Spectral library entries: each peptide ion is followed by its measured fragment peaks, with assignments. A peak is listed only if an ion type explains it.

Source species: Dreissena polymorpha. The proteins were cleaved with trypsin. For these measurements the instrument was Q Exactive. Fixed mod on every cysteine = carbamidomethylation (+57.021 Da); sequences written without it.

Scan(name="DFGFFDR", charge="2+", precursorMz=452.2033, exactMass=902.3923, Mz=[88.0398,112.0870,120.0810,158.0926,175.1189,177.1027,205.0970,235.1077,245.0920,263.1028,273.1196,290.1454,320.1230,420.1878,437.2146,584.2814,624.2744,641.3046], i=[38,25,534,38,291,56,50,1000,26,111,46,36,40,50,137,83,27,555], ann=["a1+","imm(R-NH3)","imm(F)","y1-NH3+","y1+","internal FG-CO","internal FG","a2+","b2-H2O+","b2+","y2-NH3+","y2+","b3+","y3-NH3+","y3+","y4+","y5-NH3+","y5+"])
Match confidence: 99%